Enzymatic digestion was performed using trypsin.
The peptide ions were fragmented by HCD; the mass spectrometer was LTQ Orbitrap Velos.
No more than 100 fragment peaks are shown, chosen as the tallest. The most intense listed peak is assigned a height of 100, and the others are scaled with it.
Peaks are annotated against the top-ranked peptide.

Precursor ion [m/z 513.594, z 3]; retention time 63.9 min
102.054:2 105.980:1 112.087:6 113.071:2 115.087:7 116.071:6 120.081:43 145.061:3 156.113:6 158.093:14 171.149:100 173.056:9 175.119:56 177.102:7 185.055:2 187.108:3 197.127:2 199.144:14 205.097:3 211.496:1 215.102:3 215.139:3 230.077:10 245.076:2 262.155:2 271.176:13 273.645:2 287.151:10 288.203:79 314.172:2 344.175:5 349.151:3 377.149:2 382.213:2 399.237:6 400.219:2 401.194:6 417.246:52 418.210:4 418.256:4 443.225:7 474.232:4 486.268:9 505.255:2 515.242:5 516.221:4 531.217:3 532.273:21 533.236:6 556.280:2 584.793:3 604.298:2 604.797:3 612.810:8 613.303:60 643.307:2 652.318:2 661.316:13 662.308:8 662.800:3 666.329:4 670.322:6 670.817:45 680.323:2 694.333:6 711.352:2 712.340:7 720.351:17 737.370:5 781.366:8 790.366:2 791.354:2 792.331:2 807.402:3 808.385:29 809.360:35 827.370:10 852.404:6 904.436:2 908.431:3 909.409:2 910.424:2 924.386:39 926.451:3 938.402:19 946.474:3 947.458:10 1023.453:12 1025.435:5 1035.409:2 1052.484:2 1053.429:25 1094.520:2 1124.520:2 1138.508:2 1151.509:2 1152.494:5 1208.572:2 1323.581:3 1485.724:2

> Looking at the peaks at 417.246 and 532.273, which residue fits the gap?
That is a gap of 115.027, so it matches asparagine (N) with deamidation (residue mass 115.027).

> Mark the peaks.
y1 +R (175.119), y2 +I (288.203), y3 +E (417.246), y4 +N(+0.98) (532.273), y5 +E (661.316), y6 +F (808.385), y8++ +FR (556.280), y9++ +G (584.793), y10++ +G (613.303), y11++ +D (670.817), y12++ +V (720.351), b2 +VV (199.144), b3 +D (314.172), y1-NH3 (158.093), y2-NH3 (271.176), y3-H2O (399.237), y3-NH3 (400.219), y4-NH3 (515.242), y5-H2O (643.307), y6-NH3 (791.354), y7-H2O (946.474), y7-NH3 (947.458), y7-NH3++ (474.232), y8-NH3 (1094.520), y10-NH3 (1208.572), y10-H2O++ (604.298), y11-NH3++ (662.308), y12-H2O++ (711.352), a2 (171.149), int(DG-CO) (145.061), int(DG) (173.056), int(GF-CO) (177.102), int(VD-CO) (187.108), int(GF) (205.097), int(VD) (215.102), int(DGG) (230.077), int(EN(+0.98)) (245.076), imm(E) (102.054), imm(R-NH3) (112.087), imm(F) (120.081)

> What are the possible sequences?
1. VVDGGFRFEN(+0.98)EIR (90%)

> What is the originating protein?
Translation initiation factor eIF-2B (FQA18_04565, A0A6C0UW22), residues 230 to 242 (not unique: other genes encoding it, 1).